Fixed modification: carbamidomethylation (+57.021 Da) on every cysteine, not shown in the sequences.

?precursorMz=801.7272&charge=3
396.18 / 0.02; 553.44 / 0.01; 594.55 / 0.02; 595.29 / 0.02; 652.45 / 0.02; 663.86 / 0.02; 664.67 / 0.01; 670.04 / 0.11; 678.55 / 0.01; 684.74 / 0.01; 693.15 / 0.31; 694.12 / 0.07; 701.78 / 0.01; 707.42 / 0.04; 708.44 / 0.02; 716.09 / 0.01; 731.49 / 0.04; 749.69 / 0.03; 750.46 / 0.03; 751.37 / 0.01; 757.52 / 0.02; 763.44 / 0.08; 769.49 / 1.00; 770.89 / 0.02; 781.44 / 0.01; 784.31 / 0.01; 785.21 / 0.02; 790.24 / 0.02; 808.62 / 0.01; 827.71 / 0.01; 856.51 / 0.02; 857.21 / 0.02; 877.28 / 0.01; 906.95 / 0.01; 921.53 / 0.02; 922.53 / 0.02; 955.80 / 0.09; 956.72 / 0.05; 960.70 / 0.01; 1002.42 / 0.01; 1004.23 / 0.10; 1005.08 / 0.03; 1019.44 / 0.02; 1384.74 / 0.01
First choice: GGDS[Phospho]PPTITIPVSVNHVVSGSFR
Match probability: 99%
Error: -1.4 ppm
Matched intensity: 71%
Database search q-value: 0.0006
From protein: Xin actin-binding repeat-containing protein 2 (Xirp2, Q4U4S6)
Residues: 2971-2993
Order taken from the database: G1-S4, P6-T7, I8-I10, P11-V12, S13-R23
Peak assignments: 595.29 y11++, 693.15 y13++, 856.51 y16++, 955.80 y18++, 1004.23 y19++, 670.04 y19+++, 1019.44 b10, 396.18 b5-H3PO4, 707.42 b8-H3PO4, 769.49 parent-H3PO4+++, 708.44 b8-H3PO4 isotope

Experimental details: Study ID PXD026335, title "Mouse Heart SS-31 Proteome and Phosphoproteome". The origin of the sample is Mus musculus. Enzyme: trypsin. Peptide fragmentation: CID. Expect fragment mass errors of up to 0.5 m/z.